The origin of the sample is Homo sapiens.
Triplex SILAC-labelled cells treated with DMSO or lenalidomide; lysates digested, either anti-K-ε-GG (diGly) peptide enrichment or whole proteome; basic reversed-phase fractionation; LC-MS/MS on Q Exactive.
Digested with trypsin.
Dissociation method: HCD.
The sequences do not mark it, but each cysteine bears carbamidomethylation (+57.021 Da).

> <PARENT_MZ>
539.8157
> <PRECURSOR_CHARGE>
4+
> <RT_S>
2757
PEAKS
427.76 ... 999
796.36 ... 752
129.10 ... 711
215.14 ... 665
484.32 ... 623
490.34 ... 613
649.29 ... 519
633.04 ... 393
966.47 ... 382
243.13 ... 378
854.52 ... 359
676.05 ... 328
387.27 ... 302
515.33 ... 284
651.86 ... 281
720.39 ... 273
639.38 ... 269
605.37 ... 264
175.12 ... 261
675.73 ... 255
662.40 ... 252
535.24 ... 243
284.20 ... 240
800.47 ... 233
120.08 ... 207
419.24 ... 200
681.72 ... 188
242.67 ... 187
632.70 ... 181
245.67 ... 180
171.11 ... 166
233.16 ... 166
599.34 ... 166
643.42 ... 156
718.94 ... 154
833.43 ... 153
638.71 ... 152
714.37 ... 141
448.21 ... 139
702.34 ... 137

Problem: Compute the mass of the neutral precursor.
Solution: Using (m/z − 1.00728) × 4, the mass is 2155.234 Da.

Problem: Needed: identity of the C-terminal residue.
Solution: R (arginine).

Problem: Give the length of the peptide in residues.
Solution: The peptide is 18 residues long.

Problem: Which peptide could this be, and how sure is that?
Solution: LEEGKYLILKDPNKQVIR
Match probability: 99%

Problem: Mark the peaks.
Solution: 427.76 = y(7)^2+, 215.14 = a(2), 243.13 = b(2), 854.52 = y(7), 387.27 = y(3), 515.33 = y(4), 651.86 = b(11)^2+, 175.12 = y(1), 662.40 = y(11)^2+, 800.47 = y(13)^2+, 419.24 = y(7)-17^2+, 681.72 = y(17)^3+, 643.42 = y(5), 718.94 = y(12)^2+, 833.43 = b(7), 638.71 = y(16)^3+, 702.34 = b(6)-18